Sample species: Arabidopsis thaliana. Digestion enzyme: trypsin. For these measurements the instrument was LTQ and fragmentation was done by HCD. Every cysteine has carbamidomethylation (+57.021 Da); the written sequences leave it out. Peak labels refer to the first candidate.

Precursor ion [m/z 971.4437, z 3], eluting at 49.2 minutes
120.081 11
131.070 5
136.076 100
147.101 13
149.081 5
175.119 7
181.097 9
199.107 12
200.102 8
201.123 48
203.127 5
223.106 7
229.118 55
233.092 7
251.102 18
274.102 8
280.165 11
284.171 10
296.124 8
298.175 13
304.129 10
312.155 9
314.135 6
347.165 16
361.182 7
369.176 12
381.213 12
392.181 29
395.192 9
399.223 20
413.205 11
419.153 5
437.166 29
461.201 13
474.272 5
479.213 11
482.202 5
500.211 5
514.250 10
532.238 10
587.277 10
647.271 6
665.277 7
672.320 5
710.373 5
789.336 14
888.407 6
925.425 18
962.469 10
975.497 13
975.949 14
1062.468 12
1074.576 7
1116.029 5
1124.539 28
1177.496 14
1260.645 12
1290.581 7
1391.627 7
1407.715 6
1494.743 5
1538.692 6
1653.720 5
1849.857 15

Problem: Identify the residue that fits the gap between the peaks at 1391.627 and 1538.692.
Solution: The gap amounts to 147.065; the matching residue is phenylalanine (F) at residue mass 147.068.

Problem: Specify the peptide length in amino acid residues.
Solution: 27 amino acid residues.

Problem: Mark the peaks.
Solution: 136.076 -> imm(Y), 229.118 -> b(2), 201.123 -> a(2), 392.181 -> b(3), 437.166 -> internal YSAD, 1124.539 -> y(21)^2, 399.223 -> internal PTVT, 251.102 -> internal YS, 925.425 -> y(17)^2, 1849.857 -> y(17), 975.949 -> y(18)^2, 789.336 -> y(7), 1177.496 -> y(11), 461.201 -> b(4)-H2O, 298.175 -> internal PTV, 1062.468 -> y(10), 199.107 -> internal PT, 479.213 -> b(4), 280.165 -> internal PTV-H2O, 413.205 -> internal DPTV, 120.081 -> imm(F), 284.171 -> y(2), 587.277 -> y(5), 532.238 -> b(5)-H2O, 312.155 -> internal PVD, 181.097 -> internal PT-H2O, 296.124 -> internal DPT-H2O, 274.102 -> internal SAD, 1391.627 -> y(13), 233.092 -> internal YS-H2O, 665.277 -> b(6), 223.106 -> internal YS-CO, 1290.581 -> y(12), 888.407 -> y(8), 647.271 -> b(6)-H2O, 1538.692 -> y(14), 314.135 -> internal DPT, 1653.720 -> y(15), 1116.029 -> y(21)-NH3^2

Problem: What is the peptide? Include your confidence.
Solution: DLYSADPTVTPVDFTIDSSVSDSSEHK 90%

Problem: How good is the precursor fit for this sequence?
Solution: We calculate m/z 971.4488, so the error is -5.3 ppm.

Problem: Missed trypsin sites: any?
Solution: The peptide contains none.

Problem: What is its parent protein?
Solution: DNA-directed RNA polymerases II, IV and V subunit 3 (NRPB3, Q39211), residues 124 to 150; the same sequence is also encoded elsewhere (other genes: 1).

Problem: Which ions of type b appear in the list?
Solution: b2, b3, b4 and b6.